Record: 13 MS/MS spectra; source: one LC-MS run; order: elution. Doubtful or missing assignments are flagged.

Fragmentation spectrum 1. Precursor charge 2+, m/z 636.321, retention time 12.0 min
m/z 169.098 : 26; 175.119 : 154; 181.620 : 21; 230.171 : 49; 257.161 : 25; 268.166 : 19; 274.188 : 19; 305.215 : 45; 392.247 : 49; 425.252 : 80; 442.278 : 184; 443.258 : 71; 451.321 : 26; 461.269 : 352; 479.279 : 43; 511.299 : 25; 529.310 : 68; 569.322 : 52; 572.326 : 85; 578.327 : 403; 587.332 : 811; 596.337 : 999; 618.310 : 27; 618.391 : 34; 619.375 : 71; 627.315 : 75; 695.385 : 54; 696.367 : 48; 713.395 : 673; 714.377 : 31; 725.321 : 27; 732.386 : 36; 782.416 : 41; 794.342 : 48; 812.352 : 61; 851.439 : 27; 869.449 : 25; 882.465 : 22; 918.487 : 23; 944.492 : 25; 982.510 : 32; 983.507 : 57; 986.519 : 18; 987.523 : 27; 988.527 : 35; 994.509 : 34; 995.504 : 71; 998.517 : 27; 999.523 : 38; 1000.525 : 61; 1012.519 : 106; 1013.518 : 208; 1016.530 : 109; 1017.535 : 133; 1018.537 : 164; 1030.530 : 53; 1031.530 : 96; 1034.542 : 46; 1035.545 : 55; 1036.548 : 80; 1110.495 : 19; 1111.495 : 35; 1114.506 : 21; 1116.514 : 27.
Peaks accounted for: 175.119: y1 +R | 274.188: y2 +V | 442.278: y4 +PA | 529.310: y5 +S | 713.395: y7 +PS | 392.247: b1 +(+304.21)-S | 257.161: y2-NH3 | 425.252: y4-NH3 | 511.299: y5-H2O | 695.385: y7-H2O | 696.367: y7-NH3 | 782.416: y8-H3PO4 | 461.269: b2-H3PO4 | 725.321: b4-H2O | 732.386: b5-H3PO4 | 812.352: b5-H2O | 587.332: precursor-H3PO4++ | 627.315: precursor-H2O++ | 169.098: int(PA) | 268.166: int(PAV) | 305.215: intact tag
Putative peptide: (+304.21)-SS(+79.97)PSSPAVR
Match probability: 99%

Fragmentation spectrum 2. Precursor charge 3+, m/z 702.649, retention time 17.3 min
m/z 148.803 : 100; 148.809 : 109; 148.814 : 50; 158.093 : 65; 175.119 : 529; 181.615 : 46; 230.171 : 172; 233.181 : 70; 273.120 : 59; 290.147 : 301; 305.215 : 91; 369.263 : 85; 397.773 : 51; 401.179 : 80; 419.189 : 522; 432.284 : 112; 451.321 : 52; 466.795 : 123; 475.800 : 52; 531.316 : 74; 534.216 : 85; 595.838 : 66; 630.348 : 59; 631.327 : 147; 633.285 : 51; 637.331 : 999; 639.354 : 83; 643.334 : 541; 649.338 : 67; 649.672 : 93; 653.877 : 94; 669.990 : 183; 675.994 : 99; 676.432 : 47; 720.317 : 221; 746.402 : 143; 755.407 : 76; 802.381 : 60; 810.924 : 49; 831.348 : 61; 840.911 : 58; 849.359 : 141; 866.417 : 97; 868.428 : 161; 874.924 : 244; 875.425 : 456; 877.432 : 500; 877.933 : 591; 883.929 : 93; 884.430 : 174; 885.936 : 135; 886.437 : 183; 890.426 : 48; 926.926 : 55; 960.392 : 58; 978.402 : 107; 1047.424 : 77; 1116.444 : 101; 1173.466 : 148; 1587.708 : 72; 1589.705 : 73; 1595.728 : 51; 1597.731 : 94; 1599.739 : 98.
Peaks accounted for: 175.119: y1 +R | 290.147: y2 +D | 419.189: y3 +E | 534.216: y4 +D | 633.285: y5 +V | 720.317: y6 +S | 849.359: y7 +E | 978.402: y8 +E | 369.263: b1++ +(+304.21)-K(+304.21) | 397.773: b2++ +G | 158.093: y1-NH3 | 273.120: y2-NH3 | 401.179: y3-H2O | 831.348: y7-H2O | 960.392: y8-H2O | 1047.424: y9-H3PO4 | 432.284: b3-H3PO4++ | 669.990: precursor-H3PO4+++ | 305.215: intact tag
Putative peptide: (+304.21)-K(+304.21)GS(+79.97)S(+79.97)EESVDEDR
Match probability: 99%

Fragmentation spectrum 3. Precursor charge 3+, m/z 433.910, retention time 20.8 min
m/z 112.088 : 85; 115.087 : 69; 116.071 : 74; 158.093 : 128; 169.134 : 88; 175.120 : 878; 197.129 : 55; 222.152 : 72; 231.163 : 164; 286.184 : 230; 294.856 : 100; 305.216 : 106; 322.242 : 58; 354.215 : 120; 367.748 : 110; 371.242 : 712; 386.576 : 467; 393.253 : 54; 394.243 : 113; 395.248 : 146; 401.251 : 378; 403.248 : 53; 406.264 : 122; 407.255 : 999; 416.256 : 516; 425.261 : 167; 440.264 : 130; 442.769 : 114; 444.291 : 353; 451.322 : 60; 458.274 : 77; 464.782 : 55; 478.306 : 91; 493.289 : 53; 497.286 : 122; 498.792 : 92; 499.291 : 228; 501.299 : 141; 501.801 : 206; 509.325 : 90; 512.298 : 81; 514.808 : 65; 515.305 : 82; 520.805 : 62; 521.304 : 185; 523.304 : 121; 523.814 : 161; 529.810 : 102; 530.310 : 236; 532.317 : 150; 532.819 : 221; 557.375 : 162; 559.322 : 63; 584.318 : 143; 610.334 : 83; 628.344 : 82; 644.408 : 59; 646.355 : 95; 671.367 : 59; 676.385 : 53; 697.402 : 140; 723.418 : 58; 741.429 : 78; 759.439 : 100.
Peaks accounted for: 175.120: y1 +R | 371.242: y3 +PV | 231.163: b1++ +(+304.21)-R | 158.093: y1-NH3 | 354.215: y3-NH3 | 440.264: y4-H3PO4 | 628.344: y6-H3PO4 | 741.429: y7-H3PO4 | 557.375: b2-NH3 | 644.408: b3-NH3 | 416.256: b5-H3PO4++ | 464.782: b6-H3PO4++ | 401.251: precursor-H3PO4+++ | 112.088: imm R-NH3 | 305.216: intact tag
Putative peptide: (+304.21)-RLSTS(+79.97)PVR
Match probability: 65%
Also possible: (+304.21)-RLS(+79.97)TSPVR (25%)

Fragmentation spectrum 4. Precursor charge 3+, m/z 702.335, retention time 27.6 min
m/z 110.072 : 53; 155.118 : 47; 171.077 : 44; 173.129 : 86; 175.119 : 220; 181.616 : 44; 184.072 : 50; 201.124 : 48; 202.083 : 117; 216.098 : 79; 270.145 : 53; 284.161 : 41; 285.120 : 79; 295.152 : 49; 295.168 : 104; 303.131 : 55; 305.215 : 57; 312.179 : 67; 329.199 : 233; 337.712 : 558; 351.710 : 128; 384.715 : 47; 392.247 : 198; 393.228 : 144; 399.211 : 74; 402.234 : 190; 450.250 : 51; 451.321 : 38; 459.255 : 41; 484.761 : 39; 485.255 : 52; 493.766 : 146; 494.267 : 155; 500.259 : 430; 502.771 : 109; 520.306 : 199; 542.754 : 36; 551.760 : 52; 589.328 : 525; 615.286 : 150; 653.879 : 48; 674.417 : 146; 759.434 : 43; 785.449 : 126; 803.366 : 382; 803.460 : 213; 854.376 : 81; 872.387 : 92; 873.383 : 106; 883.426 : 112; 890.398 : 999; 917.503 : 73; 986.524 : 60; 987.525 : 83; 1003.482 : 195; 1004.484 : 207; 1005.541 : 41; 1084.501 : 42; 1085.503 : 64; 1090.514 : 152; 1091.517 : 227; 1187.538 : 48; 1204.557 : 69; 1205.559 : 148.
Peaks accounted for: 175.119: y1 +R | 312.179: y2 +H | 399.211: y3 +S | 500.259: y4 +T | 615.286: y5 +D | 803.366: y7 +TS | 890.398: y8 +S | 1003.482: y9 +L | 1090.514: y10 +S | 1204.557: y11 +N | 392.247: b1 +(+304.21)-S | 520.306: b2 +Q | 295.152: y2-NH3 | 872.387: y8-H2O | 1187.538: y11-NH3 | 589.328: b3-H3PO4 | 803.460: b5-H3PO4 | 883.426: b5-H2O | 917.503: b6-H3PO4 | 1084.501: b7-H2O | 173.129: int(SL-CO) | 184.072: int(NS-H2O) | 201.124: int(SL) | 202.083: int(NS) | 216.098: int(TN) | 285.120: int(TNS-H2O) | 303.131: int(TNS) | 110.072: imm H | 305.215: intact tag | 1004.484: y9 13C
Putative peptide: (+304.21)-SQS(+79.97)LTNSLSTSDTSHR
Match probability: 99%

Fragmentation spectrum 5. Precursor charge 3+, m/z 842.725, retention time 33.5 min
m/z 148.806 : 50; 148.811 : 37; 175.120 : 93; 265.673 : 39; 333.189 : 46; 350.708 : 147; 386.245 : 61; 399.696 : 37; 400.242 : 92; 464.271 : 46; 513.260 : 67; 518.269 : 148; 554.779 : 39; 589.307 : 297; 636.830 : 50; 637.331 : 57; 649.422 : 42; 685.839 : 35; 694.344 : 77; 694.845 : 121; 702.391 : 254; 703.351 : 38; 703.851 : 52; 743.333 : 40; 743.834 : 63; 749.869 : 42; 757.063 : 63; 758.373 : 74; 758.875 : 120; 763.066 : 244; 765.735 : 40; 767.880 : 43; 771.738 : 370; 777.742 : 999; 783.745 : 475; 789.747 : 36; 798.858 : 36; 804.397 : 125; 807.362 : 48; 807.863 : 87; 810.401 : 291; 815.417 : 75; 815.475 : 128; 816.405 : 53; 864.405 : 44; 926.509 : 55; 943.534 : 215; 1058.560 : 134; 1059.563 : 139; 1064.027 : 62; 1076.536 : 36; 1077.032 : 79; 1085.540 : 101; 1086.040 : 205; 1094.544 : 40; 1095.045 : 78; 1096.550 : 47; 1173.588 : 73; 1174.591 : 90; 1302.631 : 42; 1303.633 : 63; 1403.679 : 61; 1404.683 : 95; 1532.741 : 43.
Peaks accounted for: 175.120: y1 +R | 333.189: y3 +SA | 518.269: y5 +GQ | 589.307: y6 +A | 702.391: y7 +I | 815.475: y8 +L | 943.534: y9 +Q | 1058.560: y10 +D | 1173.588: y11 +D | 1302.631: y12 +E | 1403.679: y13 +T | 926.509: y9-NH3 | 265.673: b2-H3PO4++ | 399.696: b4-H3PO4++ | 513.260: b6-H3PO4++ | 743.333: b10-H3PO4++ | 807.362: b11-H3PO4++ | 743.834: b10-H3PO4++ 13C | 807.863: b11-H3PO4++ 13C | 1059.563: y10 13C | 1174.591: y11 13C | 1303.633: y12 13C | 1404.683: y13 13C
Putative peptide: (+304.21)-S(+79.97)RTS(+79.97)VQTEDDQLIAGQSAR
Match probability: 70%
Also possible: (+304.21)-S(+79.97)RT(+79.97)SVQTEDDQLIAGQSAR (20%); (+304.21)-SRT(+79.97)S(+79.97)VQTEDDQLIAGQSAR (5%)

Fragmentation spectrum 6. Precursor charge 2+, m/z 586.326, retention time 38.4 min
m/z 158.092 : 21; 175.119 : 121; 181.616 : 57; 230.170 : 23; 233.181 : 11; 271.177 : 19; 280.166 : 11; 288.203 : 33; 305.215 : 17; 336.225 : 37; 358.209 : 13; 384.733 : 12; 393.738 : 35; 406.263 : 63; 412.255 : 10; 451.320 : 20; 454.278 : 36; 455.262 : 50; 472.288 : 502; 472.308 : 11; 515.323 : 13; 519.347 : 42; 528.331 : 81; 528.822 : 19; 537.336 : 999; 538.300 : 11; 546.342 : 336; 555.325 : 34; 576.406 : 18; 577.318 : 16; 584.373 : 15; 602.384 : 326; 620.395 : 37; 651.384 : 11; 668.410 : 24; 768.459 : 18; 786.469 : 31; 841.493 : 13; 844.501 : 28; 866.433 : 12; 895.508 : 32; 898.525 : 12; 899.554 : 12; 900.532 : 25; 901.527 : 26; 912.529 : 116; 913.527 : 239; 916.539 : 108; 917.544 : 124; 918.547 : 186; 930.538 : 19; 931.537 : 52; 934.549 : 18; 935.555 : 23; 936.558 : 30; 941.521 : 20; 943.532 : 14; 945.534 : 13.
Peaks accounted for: 175.119: y1 +R | 288.203: y2 +L | 472.288: y4 +PS | 406.263: b1 +(+304.21)-T | 519.347: b2 +L | 158.092: y1-NH3 | 271.177: y2-NH3 | 358.209: y3-NH3 | 454.278: y4-H2O | 455.262: y4-NH3 | 555.325: y5-H3PO4 | 668.410: y6-H3PO4 | 602.384: b3-H3PO4 | 786.469: b5-H3PO4 | 866.433: b5-H2O | 899.554: b6-H3PO4 | 537.336: precursor-H3PO4++ | 577.318: precursor-H2O++ | 305.215: intact tag
Putative peptide: (+304.21)-TLT(+79.97)PSLR
Match probability: 99%

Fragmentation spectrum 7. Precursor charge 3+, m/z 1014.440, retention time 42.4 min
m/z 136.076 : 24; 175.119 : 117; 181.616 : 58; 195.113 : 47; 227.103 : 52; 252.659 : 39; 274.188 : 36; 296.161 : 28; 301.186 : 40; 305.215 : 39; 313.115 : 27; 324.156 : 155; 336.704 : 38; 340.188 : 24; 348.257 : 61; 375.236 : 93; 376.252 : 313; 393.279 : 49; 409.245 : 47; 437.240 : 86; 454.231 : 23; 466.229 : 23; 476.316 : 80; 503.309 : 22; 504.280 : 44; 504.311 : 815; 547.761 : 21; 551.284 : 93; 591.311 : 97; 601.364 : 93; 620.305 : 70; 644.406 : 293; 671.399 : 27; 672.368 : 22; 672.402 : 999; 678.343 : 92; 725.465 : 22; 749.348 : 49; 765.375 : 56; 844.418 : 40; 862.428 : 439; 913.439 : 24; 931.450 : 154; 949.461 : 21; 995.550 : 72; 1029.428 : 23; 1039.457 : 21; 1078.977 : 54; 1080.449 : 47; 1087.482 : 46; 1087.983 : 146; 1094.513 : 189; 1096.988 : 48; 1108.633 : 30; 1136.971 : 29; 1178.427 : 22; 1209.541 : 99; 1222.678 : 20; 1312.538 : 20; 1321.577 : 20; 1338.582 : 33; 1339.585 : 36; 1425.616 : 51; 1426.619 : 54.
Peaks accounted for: 175.119: y1 +R | 274.188: y2 +V | 375.236: y3 +T | 504.280: y4 +E | 591.311: y5 +S | 296.161: y5++ | 678.343: y6 +S | 765.375: y7 +S | 862.428: y8 +P | 1029.428: y9 +S(+79.97) | 376.252: b1 +(+304.21)-A | 504.311: b2 +Q | 601.364: b3 +P | 672.402: b4 +A | 995.550: b7 +PPE | 1108.633: b8 +L | 1222.678: b9 +N | 844.418: y8-H2O | 931.450: y9-H3PO4 | 466.229: y9-H3PO4++ | 1094.513: y10-H3PO4 | 547.761: y10-H3PO4++ | 1209.541: y11-H3PO4 | 1338.582: y12-H3PO4 | 1425.616: y13-H3PO4 | 348.257: a1 | 476.316: a2 | 644.406: a4 | 195.113: int(PP) | 227.103: int(PE) | 324.156: int(PPE) | 340.188: int(PEL) | 437.240: int(PPEL) | 454.231: int(PELN) | 551.284: int(PPELN) | 136.076: imm Y | 305.215: intact tag | 1339.585: y12-H3PO4 13C | 1426.619: y13-H3PO4 13C
Putative peptide: (+304.21)-AQPAPPELNS(+79.97)ESEDYS(+79.97)PSSSETVR
Match probability: 95%
Also possible: (+304.21)-AQPAPPELNSES(+79.97)EDYS(+79.97)PSSSETVR (5%)

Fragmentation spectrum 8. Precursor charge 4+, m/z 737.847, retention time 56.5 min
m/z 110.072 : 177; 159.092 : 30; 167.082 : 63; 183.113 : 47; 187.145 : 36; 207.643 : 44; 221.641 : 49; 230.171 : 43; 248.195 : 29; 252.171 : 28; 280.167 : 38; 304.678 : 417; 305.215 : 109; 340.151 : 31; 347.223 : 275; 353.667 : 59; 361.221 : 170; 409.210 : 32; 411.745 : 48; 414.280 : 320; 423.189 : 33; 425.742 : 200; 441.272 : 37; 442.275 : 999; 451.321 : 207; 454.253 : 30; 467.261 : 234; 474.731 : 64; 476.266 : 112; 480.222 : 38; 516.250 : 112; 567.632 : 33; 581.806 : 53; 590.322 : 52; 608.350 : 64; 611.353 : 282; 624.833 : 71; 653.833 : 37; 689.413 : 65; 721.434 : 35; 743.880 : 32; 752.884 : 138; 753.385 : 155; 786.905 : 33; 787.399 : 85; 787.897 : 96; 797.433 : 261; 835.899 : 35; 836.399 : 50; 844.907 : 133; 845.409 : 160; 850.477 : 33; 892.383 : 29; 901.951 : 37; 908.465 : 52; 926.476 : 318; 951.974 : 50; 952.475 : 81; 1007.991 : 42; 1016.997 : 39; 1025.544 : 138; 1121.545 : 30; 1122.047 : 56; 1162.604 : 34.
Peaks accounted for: 451.321: y1 +K(+304.21) | 611.353: y2 +C(+57.02) | 797.433: y3 +W | 926.476: y4 +E | 1025.544: y5 +V | 653.833: y8++ +GSH | 752.884: y10++ +PT | 442.275: b1 +(+304.21)-H | 221.641: b1++ | 353.667: b3++ +PS(+79.97) | 474.731: b5++ +IE | 908.465: y4-H2O | 743.880: y10-H2O++ | 787.399: y11-H3PO4++ | 951.974: y14-H3PO4++ | 608.350: b3-H3PO4 | 304.678: b3-H3PO4++ | 721.434: b4-H3PO4 | 361.221: b4-H3PO4++ | 850.477: b5-H3PO4 | 425.742: b5-H3PO4++ | 476.266: b6-H3PO4++ | 516.250: b6-H2O++ | 590.322: b8-H3PO4++ | 844.907: b13-H3PO4++ | 414.280: a1 | 480.222: int(PTGSH) | 110.072: imm H | 159.092: imm W | 305.215: intact tag | 753.385: y10++ 13C | 787.897: y11-H3PO4++ 13C | 845.409: b13-H3PO4++ 13C | 952.475: y14-H3PO4++ 13C
Putative peptide: (+304.21)-HPS(+79.97)IETLDS(+79.97)PTGSHVEWC(+57.02)K(+304.21)
Match probability: 95%

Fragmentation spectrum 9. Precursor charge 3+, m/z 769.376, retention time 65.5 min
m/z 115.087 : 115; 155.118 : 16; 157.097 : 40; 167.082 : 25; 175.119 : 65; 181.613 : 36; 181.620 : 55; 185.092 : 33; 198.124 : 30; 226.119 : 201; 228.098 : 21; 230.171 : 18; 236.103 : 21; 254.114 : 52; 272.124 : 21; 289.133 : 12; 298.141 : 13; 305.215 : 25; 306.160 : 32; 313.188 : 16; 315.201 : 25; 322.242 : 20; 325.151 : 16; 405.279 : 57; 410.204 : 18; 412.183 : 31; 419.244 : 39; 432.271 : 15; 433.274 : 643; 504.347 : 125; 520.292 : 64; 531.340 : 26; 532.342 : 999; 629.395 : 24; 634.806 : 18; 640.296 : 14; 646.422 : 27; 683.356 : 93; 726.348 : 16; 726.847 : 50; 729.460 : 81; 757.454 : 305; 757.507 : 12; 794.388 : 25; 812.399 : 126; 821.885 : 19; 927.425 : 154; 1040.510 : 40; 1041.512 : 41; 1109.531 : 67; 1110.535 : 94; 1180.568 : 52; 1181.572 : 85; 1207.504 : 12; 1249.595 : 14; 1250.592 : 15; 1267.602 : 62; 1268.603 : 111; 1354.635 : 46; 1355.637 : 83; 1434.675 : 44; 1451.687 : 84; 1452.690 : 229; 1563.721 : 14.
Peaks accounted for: 175.119: y1 +R | 306.160: y2 +M | 419.244: y3 +L | 520.292: y4 +T | 683.356: y5 +Y | 812.399: y6 +E | 927.425: y7 +D | 1040.510: y8 +L | 1207.504: y9 +S(+79.97) | 433.274: b1 +(+304.21)-Q | 532.342: b2 +V | 629.395: b3 +P | 757.454: b4 +Q | 289.133: y2-NH3 | 794.388: y6-H2O | 1109.531: y9-H3PO4 | 1180.568: y10-H3PO4 | 1267.602: y11-H3PO4 | 1354.635: y12-H3PO4 | 1451.687: y13-H3PO4 | 726.348: y13-H3PO4++ | 405.279: a1 | 504.347: a2 | 729.460: a4 | 157.097: int(PS-CO) | 167.082: int(PS-H2O) | 185.092: int(PS) | 198.124: int(PQ-CO) | 226.119: int(PQ) | 254.114: int(PSS-H2O) | 272.124: int(PSS) | 410.204: int(PQPS) | 305.215: intact tag | 1041.512: y8 13C
Putative peptide: (+304.21)-QVPQPSSAS(+79.97)LDEYTLMR
Match probability: 95%

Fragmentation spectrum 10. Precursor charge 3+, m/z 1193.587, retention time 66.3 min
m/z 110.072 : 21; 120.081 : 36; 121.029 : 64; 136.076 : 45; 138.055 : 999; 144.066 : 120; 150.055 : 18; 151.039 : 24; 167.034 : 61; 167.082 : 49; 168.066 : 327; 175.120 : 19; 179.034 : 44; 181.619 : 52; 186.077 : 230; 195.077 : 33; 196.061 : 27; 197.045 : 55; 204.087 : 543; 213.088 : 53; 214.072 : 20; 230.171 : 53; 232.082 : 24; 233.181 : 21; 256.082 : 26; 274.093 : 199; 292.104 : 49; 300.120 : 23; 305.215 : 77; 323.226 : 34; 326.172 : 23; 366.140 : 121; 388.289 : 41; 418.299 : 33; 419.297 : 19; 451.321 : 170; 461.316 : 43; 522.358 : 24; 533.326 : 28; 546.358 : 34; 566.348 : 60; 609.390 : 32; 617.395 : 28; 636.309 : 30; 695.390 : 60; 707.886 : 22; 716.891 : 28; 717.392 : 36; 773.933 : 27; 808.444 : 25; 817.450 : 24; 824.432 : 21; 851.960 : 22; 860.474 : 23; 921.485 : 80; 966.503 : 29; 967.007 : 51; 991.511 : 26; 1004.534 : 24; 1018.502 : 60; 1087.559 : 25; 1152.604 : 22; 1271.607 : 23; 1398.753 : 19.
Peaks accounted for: 451.321: y1 +K(+304.21) | 566.348: y2 +D | 695.390: y3 +E | 824.432: y4 +E | 921.485: y5 +P | 461.316: b1 +(+304.21)-R | 716.891: b11++ | 966.503: b16++ | 1087.559: y7-H2O | 707.886: b11-H2O++ | 120.081: imm F | 305.215: intact tag | 717.392: b11++ 13C | 967.007: b16++ 13C
Putative peptide: (+304.21)-RPPSQSLTSSSLSSPDIFDS(+79.97)PSPEEDK(+304.21)
Match probability: 45%
Also possible: (+304.21)-RPPSQSLTSSSLSSPDIFDSPS(+79.97)PEEDK(+304.21) (45%)

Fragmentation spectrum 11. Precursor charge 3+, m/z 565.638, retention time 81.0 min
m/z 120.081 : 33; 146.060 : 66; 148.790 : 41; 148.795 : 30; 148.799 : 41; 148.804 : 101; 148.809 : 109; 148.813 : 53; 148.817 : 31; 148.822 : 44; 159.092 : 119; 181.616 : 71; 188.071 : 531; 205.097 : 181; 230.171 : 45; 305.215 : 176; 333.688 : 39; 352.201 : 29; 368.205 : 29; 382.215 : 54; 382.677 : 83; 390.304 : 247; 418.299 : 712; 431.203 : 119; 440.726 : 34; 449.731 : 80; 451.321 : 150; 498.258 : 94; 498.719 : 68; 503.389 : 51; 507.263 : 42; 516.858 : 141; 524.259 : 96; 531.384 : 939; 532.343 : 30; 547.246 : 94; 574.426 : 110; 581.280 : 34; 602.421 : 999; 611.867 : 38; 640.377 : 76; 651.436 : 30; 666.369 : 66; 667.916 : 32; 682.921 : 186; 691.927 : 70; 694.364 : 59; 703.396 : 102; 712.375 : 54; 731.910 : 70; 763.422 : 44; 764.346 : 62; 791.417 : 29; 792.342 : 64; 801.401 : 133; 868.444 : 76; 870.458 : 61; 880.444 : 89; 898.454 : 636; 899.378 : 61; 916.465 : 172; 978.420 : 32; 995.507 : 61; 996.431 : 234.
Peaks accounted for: 205.097: y1 +W | 899.378: y8 | 996.431: y9 +P | 498.719: y9++ | 547.246: y10++ +P | 418.299: b1 +(+304.21)-I | 531.384: b2 +L | 602.421: b3 +A | 801.401: y8-H3PO4 | 898.454: y9-H3PO4 | 978.420: y9-H2O | 449.731: y9-H3PO4++ | 995.507: y10-H3PO4 | 498.258: y10-H3PO4++ | 611.867: b10-H3PO4++ | 640.377: b11-H3PO4++ | 390.304: a1 | 503.389: a2 | 574.426: a3 | 368.205: int(PGGR) | 159.092: imm W | 305.215: intact tag
Putative peptide: (+304.21)-ILAPPGGRSS(+79.97)GIW
Match probability: 55%
Also possible: (+304.21)-ILAPPGGRS(+79.97)SGIW (40%)

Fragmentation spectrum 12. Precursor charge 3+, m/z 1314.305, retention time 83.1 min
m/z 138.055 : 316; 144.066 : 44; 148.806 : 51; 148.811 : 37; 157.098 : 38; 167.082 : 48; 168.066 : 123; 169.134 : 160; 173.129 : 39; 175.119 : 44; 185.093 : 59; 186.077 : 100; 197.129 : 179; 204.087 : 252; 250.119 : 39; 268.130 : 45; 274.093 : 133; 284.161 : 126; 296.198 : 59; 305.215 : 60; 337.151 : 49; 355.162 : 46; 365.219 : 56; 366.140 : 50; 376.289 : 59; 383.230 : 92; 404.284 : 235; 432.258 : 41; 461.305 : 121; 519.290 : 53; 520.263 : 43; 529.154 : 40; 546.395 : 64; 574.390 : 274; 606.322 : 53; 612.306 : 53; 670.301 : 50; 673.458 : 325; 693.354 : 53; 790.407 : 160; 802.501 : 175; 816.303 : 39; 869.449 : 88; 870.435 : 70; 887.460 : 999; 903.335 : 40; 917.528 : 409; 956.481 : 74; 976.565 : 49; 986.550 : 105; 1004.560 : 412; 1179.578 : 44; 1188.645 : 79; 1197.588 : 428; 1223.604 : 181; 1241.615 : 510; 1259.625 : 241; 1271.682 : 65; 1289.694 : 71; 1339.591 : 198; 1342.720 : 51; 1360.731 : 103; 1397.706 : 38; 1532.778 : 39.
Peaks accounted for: 175.119: y1 +R | 432.258: y4 +GLS | 519.290: y5 +S | 606.322: y6 +S | 693.354: y7 +S | 790.407: y8 +P | 887.460: y9 +P | 1339.591: y13 | 670.301: y13++ | 404.284: b1 +(+304.21)-V | 461.305: b2 +G | 574.390: b3 +L | 673.458: b4 +V | 802.501: b5 +E | 917.528: b6 +D | 1004.560: b7 +S | 1188.645: b9 +PS | 1289.694: b10 +T | 1360.731: b11 +A | 1532.778: b13 +GD | 869.449: y9-H2O | 870.435: y9-NH3 | 956.481: y10-H3PO4 | 1241.615: y13-H3PO4 | 986.550: b7-H2O | 1271.682: b10-H2O | 1342.720: b11-H2O | 376.289: a1 | 546.395: a3 | 976.565: a7 | 157.098: int(SP-CO) | 167.082: int(SP-H2O) | 169.134: int(PV-CO) | 185.093: int(SP) | 197.129: int(PV) | 284.161: int(SPV) | 296.198: int(PVV) | 383.230: int(SPVV) | 305.215: intact tag
Putative peptide: (+304.21)-VGLVEDSPSTAGDGDDSPVVSLTVPSTS(+79.97)PPSSSGLSR
Match probability: 95%

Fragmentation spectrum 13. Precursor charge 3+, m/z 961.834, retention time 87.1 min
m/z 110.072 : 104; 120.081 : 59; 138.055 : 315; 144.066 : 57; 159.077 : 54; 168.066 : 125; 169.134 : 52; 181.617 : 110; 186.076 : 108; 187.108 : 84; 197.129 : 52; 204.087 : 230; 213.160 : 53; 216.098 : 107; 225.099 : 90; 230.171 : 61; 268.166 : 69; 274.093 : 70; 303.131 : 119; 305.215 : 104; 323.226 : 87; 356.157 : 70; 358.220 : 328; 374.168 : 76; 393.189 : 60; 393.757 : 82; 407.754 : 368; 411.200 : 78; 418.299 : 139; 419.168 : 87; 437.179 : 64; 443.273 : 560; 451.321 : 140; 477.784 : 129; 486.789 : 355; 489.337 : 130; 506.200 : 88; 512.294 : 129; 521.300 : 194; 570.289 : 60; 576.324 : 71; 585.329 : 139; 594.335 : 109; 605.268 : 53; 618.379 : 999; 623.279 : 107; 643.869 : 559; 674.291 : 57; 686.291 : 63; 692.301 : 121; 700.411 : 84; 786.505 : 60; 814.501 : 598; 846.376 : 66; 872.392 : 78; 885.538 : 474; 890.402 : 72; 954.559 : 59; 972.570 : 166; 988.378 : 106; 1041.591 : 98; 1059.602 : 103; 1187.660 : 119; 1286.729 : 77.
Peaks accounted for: 187.108: y2 +PA | 411.200: y4 +HS | 623.279: y6 +PD | 988.378: y9 +PTS(+79.97) | 418.299: b1 +(+304.21)-L | 489.337: b2 +A | 618.379: b3 +E | 814.501: b5 +PV | 885.538: b6 +A | 972.570: b7 +S | 1059.602: b8 +S | 1187.660: b9 +Q | 1286.729: b10 +V | 393.189: y4-H2O | 605.268: y6-H2O | 692.301: y7-H3PO4 | 890.402: y9-H3PO4 | 954.559: b7-H2O | 1041.591: b8-H2O | 786.505: a5 | 268.166: int(PVA) | 303.131: int(SSQ) | 374.168: int(ASSQ) | 437.179: int(PDHS) | 570.289: int(PVASSQ) | 110.072: imm H | 305.215: intact tag
Putative peptide: (+304.21)-LAEPVASSQVLIVAAAAPTS(+79.97)PDHSPA
Match probability: 98%

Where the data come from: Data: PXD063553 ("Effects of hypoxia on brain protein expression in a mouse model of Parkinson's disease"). Organism of origin: Mus musculus. The study tests whether chronic continuous hypoxia (11% oxygen) prevents neurodegeneration in a mouse Parkinson's disease model made by intrastriatal injection of alpha-synuclein preformed fibrils, with alpha-synuclein monomer as the control. Substantia nigra proteomes and phosphoproteomes from four groups (monomer or fibril injection, each under normoxia or hypoxia) were quantified by TMTpro multiplexing. Conditions of this sample: strain: C57BL/6J; material: substantia nigra; extract: phosphopeptide enrichment (Fe-NTA); method: TMTpro multiplex, Orbitrap LC-MS/MS; mixed conditions: alpha-synuclein monomer or preformed fibril injection, normoxia (21% oxygen) or hypoxia (11% oxygen). Cleaved with trypsin. The method of fragmentation was HCD.